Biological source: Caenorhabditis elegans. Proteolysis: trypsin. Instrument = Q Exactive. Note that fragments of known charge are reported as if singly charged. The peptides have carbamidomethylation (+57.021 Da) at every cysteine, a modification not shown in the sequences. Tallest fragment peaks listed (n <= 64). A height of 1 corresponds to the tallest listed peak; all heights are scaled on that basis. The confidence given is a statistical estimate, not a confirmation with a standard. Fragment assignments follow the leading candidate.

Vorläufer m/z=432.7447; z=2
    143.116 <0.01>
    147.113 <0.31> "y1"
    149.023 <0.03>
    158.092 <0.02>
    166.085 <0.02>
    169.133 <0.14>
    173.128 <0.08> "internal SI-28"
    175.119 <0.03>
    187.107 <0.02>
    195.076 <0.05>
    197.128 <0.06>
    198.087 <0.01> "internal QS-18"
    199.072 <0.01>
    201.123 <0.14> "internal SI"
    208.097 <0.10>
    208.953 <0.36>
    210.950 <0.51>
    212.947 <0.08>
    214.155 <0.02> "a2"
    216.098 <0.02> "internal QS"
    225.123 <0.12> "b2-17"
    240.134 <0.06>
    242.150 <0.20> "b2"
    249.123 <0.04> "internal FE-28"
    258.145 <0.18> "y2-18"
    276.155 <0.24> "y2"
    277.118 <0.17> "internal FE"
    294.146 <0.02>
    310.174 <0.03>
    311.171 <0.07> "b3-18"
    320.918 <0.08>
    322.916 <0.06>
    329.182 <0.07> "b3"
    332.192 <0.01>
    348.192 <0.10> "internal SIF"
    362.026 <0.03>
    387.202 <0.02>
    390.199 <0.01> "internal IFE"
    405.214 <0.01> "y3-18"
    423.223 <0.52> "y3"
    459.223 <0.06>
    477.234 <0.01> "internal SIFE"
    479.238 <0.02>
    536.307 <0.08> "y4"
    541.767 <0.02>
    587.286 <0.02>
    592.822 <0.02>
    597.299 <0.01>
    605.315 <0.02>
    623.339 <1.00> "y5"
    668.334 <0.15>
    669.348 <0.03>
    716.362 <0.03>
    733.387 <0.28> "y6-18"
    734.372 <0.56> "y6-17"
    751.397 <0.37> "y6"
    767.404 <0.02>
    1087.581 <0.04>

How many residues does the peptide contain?
A total of 7 residues.

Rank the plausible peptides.
IQSIFEK, near certain

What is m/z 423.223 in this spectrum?
The peak at m/z 423.223 is assigned to y3, which represents the last 3 residues (FEK), charge 1+.

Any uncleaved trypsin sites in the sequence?
Count: 0.

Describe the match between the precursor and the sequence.
Error -0.5 ppm vs. calculated m/z 432.7449.